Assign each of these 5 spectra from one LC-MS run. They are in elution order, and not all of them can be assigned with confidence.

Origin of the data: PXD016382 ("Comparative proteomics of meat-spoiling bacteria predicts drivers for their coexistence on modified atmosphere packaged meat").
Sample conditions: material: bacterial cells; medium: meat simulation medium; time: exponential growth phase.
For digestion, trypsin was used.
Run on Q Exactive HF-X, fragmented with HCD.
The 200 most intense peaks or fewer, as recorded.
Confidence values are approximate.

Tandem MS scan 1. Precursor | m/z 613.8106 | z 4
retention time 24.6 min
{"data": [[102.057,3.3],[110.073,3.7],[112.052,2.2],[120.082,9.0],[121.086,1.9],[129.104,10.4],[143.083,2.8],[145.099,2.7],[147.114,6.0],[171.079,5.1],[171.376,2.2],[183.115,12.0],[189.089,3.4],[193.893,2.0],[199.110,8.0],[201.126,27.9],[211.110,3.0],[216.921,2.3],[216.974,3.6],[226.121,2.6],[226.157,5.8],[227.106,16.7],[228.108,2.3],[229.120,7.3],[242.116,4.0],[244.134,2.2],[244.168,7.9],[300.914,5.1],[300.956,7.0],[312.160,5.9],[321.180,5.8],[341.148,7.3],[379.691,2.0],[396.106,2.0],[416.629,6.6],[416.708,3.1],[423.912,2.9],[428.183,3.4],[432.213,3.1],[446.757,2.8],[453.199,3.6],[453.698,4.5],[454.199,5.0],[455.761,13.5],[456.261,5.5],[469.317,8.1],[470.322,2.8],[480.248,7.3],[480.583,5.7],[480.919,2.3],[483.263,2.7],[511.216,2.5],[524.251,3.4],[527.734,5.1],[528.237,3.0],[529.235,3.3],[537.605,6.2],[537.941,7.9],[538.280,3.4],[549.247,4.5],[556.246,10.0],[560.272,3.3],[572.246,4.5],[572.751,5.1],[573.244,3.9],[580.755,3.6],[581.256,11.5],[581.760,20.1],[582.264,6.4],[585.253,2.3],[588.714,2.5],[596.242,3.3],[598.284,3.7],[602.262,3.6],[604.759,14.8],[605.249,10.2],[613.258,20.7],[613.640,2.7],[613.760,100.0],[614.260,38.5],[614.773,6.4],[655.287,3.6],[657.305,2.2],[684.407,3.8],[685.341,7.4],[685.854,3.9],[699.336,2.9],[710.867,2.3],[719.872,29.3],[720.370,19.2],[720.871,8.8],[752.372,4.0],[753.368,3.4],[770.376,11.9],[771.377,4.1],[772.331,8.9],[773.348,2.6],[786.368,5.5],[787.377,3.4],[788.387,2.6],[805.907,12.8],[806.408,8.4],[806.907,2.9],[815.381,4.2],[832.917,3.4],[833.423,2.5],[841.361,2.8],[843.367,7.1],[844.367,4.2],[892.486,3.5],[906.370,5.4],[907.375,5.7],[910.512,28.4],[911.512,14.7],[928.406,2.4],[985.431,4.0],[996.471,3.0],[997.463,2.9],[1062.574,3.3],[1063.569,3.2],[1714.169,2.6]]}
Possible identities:
#1 EVTSDKQPEPENSTPESQPKPK (90%)
Annotated peaks: 147.114: y1 | 244.168: y2 | 469.317: y4 | 684.407: y6 | 910.512: y8 | 455.761: y8++ | 719.872: y13++ | 480.248: y13+++ | 832.917: y15++ | 229.120: b2 | 928.406: b17++ | 129.104: y1-H2O | 226.157: y2-H2O | 892.486: y8-H2O | 446.757: y8-H2O++ | 710.867: y13-H2O++ | 211.110: b2-H2O | 312.160: b3-H2O | 770.376: b7-H2O | 996.471: b9-H2O | 102.057: a1 | 201.126: a2 | 341.148: PEN internal | 428.183: PENS internal | 432.213: TSDK internal | 453.199: PEPE internal | 483.263: KQPE internal | 456.261: y8++ isotope | 470.322: y4 isotope | 480.583: y13+++ isotope | 480.919: y13+++ 2nd isotope | 720.370: y13++ isotope | 720.871: y13++ 2nd isotope | 771.377: b7-H2O isotope | 833.423: y15++ isotope | 911.512: y8 isotope

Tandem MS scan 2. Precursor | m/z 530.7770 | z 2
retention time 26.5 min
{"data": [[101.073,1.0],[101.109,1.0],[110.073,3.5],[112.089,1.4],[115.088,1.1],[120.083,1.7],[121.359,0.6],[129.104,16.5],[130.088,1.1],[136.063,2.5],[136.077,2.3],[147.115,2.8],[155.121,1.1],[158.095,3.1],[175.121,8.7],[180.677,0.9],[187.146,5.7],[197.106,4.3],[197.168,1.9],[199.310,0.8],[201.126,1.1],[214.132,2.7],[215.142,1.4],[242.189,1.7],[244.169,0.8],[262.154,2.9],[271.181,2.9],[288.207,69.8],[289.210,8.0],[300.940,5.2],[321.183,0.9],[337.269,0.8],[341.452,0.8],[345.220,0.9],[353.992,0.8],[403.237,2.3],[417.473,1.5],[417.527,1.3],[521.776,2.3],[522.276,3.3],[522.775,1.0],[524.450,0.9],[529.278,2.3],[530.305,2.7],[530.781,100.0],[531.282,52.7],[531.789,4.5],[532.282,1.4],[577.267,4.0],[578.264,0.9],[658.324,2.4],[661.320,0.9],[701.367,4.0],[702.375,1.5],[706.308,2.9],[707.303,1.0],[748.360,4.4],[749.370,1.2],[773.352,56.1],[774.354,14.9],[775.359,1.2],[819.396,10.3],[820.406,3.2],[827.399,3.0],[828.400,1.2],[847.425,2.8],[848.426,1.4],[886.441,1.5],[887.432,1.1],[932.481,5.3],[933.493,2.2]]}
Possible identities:
#1 GRVSEEDLR (90%)
Annotated peaks: 175.121: y1 | 288.207: y2 | 403.237: y3 | 661.320: y5 | 748.360: y6 | 847.425: y7 | 214.132: b2 | 658.324: b6 | 773.352: b7 | 886.441: b8 | 158.095: y1-NH3 | 271.181: y2-NH3 | 197.106: b2-NH3 | 521.776: precursor-H2O++ | 530.781: precursor++ | 112.089: immonium R-NH3 | 289.210: y2 isotope | 531.282: precursor++ isotope | 749.370: y6 isotope | 774.354: b7 isotope | 775.359: b7 2nd isotope | 848.426: y7 isotope

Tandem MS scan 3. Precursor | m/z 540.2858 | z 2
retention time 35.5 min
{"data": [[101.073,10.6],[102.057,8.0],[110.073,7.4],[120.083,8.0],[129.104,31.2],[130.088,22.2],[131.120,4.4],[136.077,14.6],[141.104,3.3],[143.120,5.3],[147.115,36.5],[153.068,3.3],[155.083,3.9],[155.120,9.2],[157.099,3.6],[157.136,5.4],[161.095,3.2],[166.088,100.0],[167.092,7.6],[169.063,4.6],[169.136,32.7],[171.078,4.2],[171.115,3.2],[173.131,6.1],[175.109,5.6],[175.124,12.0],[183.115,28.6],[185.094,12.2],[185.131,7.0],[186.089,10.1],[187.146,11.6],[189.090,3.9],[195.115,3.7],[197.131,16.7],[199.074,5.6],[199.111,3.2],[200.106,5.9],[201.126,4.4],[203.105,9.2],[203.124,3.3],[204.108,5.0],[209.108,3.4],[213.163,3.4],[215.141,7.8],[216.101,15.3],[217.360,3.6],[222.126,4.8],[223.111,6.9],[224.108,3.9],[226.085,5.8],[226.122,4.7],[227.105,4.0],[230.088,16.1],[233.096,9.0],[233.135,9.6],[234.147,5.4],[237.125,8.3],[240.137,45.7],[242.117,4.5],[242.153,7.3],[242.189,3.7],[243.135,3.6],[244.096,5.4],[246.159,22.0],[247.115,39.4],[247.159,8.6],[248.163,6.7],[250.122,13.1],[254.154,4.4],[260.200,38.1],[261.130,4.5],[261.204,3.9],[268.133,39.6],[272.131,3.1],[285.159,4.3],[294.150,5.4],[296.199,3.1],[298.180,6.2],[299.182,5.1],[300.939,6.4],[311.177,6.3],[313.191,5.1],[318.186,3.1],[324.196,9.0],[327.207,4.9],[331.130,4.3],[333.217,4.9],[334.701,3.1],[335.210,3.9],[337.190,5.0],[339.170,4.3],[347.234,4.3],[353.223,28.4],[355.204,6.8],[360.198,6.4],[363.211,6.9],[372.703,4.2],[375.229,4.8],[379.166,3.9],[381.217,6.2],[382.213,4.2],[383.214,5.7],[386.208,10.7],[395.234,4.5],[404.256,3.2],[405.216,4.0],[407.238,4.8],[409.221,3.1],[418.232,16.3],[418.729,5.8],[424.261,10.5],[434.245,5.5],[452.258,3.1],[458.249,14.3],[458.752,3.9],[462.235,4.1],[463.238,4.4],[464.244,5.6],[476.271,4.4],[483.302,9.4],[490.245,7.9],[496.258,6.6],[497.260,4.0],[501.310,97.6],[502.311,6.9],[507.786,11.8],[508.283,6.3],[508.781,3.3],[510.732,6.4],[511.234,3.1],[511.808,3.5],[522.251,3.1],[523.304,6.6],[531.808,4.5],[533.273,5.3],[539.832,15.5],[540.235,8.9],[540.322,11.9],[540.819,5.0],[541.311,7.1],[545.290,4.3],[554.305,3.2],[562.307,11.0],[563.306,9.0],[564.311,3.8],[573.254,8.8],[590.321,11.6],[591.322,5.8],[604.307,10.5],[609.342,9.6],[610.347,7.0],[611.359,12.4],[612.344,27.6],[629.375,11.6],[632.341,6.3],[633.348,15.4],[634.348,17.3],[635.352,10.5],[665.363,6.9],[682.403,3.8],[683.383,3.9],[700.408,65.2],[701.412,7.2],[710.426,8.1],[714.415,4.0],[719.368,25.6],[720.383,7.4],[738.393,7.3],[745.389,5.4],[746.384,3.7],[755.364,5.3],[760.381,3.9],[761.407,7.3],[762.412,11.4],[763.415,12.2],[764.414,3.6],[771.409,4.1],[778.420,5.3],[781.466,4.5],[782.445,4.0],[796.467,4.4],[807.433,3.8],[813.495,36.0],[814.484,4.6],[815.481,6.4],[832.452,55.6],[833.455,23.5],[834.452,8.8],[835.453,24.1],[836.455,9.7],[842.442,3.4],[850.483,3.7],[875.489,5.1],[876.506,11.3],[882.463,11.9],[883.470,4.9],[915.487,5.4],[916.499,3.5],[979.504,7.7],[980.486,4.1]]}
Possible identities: no confident match

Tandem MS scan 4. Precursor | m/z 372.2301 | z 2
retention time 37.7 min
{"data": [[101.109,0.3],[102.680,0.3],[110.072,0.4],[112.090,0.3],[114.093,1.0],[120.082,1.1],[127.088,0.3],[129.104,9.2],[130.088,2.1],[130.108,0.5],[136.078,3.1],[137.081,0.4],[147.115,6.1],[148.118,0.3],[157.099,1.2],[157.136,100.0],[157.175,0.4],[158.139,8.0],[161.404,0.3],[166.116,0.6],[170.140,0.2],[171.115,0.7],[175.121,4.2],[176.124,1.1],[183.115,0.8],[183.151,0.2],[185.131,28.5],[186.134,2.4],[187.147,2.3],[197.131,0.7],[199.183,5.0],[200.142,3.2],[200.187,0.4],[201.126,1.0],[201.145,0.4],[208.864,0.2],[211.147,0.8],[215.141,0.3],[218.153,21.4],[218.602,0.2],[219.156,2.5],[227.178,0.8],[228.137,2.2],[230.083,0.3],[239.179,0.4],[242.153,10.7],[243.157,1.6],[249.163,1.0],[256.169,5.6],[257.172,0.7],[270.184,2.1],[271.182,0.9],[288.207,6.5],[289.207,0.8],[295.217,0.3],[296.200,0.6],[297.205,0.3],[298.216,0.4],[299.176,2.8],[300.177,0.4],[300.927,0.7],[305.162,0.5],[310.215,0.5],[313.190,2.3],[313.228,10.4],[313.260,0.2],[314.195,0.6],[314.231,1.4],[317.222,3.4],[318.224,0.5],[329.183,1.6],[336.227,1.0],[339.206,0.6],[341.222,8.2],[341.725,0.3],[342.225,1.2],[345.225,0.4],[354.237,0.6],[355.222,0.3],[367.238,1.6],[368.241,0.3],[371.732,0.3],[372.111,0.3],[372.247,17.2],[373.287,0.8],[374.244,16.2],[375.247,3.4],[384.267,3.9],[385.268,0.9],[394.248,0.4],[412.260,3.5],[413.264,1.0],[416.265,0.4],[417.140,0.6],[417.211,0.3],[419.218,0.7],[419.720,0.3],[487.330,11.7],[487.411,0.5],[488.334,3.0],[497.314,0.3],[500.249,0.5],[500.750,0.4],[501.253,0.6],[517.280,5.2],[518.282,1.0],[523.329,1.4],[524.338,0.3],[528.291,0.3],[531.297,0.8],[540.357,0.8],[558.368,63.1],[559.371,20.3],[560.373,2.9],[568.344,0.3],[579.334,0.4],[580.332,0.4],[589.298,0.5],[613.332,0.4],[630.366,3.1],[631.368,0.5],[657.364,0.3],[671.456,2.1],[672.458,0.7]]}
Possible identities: unknown

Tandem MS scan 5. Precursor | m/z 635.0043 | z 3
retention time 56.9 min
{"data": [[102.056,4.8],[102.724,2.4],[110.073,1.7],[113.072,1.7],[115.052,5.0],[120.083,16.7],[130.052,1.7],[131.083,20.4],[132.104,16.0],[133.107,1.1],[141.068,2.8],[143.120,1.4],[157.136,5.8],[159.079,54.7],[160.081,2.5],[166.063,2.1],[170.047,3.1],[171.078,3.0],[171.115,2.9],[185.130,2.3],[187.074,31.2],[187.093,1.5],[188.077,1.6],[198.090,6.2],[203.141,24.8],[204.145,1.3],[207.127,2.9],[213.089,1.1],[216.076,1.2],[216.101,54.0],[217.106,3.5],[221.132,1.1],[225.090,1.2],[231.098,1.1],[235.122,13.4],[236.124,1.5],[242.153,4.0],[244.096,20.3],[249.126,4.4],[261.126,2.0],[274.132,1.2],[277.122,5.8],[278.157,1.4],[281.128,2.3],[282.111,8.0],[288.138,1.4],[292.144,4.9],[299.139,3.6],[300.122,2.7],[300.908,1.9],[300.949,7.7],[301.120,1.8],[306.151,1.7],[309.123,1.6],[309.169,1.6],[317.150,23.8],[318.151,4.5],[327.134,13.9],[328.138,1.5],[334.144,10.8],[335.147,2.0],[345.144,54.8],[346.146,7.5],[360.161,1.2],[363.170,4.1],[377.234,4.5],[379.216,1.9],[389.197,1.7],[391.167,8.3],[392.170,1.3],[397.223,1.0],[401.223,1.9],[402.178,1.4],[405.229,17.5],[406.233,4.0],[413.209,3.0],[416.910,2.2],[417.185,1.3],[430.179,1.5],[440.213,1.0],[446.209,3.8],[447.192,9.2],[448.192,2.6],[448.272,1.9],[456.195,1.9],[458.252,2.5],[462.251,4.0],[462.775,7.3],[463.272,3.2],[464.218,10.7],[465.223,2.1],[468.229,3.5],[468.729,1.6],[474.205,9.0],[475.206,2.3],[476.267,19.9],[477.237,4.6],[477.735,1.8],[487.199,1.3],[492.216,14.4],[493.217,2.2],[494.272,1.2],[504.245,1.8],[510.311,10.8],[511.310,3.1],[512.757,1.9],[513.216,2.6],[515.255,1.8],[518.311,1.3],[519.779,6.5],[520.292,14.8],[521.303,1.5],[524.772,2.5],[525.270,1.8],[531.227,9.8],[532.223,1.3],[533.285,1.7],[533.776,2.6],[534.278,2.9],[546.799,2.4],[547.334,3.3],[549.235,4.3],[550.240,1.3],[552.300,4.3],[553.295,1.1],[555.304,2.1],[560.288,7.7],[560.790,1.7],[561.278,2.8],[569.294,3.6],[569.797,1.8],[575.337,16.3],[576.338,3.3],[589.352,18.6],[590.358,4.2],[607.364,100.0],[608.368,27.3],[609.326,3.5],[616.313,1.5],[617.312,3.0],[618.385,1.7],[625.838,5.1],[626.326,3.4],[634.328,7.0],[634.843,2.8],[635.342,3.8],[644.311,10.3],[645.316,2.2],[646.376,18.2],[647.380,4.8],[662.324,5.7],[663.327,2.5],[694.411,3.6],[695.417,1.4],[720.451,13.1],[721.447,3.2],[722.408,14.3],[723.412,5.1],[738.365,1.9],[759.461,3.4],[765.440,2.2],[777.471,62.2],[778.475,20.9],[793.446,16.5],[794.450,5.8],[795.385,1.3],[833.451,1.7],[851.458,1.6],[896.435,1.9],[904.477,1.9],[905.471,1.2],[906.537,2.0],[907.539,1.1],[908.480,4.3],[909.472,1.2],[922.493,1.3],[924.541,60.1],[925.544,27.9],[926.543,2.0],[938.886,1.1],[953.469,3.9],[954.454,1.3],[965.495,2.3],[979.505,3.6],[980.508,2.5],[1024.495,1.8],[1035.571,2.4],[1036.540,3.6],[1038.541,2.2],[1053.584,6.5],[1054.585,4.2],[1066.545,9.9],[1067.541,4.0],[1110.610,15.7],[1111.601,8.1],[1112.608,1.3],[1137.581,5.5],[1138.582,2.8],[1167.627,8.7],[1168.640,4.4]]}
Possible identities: none found